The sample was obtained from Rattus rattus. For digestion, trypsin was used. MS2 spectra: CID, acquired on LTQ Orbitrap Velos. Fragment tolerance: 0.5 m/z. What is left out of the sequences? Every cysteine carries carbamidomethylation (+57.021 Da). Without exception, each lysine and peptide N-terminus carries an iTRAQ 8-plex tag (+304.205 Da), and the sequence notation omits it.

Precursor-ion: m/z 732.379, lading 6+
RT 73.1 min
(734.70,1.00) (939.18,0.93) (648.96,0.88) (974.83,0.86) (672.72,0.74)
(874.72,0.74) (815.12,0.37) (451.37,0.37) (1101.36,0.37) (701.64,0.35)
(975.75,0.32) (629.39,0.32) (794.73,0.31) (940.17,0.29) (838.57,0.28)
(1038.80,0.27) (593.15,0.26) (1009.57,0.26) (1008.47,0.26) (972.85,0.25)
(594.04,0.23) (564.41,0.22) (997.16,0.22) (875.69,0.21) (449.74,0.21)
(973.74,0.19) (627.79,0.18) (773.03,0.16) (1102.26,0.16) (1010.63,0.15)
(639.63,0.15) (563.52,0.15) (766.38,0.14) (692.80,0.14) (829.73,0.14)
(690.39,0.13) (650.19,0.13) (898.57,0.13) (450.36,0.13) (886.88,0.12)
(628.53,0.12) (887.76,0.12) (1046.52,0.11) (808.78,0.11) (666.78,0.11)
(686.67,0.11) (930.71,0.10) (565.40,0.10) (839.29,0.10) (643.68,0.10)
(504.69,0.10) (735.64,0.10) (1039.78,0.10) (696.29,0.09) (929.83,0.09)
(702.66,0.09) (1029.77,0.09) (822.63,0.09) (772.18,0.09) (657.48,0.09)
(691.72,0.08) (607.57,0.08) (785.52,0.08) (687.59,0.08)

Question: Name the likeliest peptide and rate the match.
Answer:
  HIDIDPNNAHILDGNAADLQAECDAFEEKIK: 0.99

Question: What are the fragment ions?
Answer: y1 +K (451.37); y2 +I (564.41); y6²⁺ (701.64); y8²⁺ +DA (794.73); y9²⁺ +C (874.72); y10²⁺ +E (939.18); y11²⁺ +A (974.83); b5 (898.57); b11²⁺ (773.03); b12²⁺ +L (829.73); b15²⁺ +DGN (972.85); b15³⁺ (648.96); b16³⁺ +A (672.72); b18²⁺ +AD (1101.36); b18³⁺ (734.70); b20³⁺ +LQ (815.12); y2 iso1 (565.40)